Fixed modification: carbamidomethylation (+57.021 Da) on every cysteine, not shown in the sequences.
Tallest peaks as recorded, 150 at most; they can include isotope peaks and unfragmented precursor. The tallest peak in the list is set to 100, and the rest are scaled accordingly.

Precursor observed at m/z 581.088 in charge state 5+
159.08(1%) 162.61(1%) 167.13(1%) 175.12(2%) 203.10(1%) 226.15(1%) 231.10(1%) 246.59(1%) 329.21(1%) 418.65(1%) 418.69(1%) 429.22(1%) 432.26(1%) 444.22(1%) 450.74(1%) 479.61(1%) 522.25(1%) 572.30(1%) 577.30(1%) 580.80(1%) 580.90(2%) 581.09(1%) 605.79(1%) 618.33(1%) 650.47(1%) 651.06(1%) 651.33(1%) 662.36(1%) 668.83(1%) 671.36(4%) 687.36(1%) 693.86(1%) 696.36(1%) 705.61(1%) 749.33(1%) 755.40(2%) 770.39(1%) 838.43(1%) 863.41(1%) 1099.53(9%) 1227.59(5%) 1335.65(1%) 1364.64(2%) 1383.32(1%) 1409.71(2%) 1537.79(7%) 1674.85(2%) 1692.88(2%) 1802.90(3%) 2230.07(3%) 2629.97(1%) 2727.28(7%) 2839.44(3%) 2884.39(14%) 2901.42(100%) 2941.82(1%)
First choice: VGRRPEQQGQVSSQHQGGQGEARPGDR [90%]
Mods: none | Calculated monoisotopic mass: 2900.4098 Da | Intensity explained: 74% | Bonds covered: 8 of 26 | Precursor neutral mass: 2900.404 Da
Identified fragments:
- y1, 175.12
- y8++, 429.22
- y4, 444.22
- prec^5, 581.09
- y12-NH3++, 605.79
- b11++, 618.33
- y6, 671.36
- b13-H2O++, 696.36
- y11, 1099.53
- y12, 1227.59
- y13, 1364.64
- b14, 1537.79
- b15, 1674.85
- b16, 1802.90
- prec, 2901.42

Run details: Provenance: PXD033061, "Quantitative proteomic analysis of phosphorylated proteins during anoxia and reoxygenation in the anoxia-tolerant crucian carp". Source organism: Carassius carassius. Recorded for this sample: material: brain; extract: phosphopeptides (TiO2 enrichment). Peptides were generated by digestion with trypsin. The spectra were recorded on Q Exactive.